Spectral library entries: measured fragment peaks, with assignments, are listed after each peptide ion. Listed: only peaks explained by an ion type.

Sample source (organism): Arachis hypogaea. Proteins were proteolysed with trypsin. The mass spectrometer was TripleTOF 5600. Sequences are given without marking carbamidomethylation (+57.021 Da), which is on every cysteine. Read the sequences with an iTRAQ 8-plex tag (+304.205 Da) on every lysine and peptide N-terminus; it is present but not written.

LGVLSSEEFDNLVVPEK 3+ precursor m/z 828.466
259.092 7 EE internal
305.212 17 tag ion
339.207 8 y3^2+
377.142 9 FDN internal
418.296 48 b1
475.316 24 b2
546.393 7 a3
574.380 61 b3
580.357 11 y2
677.407 100 y3
687.472 26 b4
774.494 12 b5
776.479 34 y4
875.549 17 y5
990.585 11 b7
1119.610 25 b8
1381.728 10 b10
1495.759 8 b11
1608.871 15 b12
Chance of being right: 0.99

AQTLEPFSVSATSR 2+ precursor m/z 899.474
175.120 16 y1
376.250 61 b1
504.304 33 b2
521.271 18 y5
587.349 19 b3-18
605.370 11 b3
700.431 13 b4-18
718.446 29 b4
847.492 26 b5
890.469 31 precursor-18^2+
934.472 13 y9-17
951.481 100 y9
1062.530 10 y10-18
1080.554 25 y10
1193.609 22 y11
1294.672 12 y12
1422.731 42 y13
Chance of being right: 0.99

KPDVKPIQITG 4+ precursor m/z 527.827
159.078 8 y2-18
177.088 28 y2
305.210 26 tag ion
452.283 5 PIQI internal
494.322 47 b5^3+
564.365 9 b7^3+
709.506 6 a1
737.508 100 b1
744.453 26 PDVK internal
949.588 50 b3
1048.663 11 b4
1452.959 8 a5
1480.945 5 b5
1578.000 4 b6
1819.137 25 b8
Chance of being right: 0.99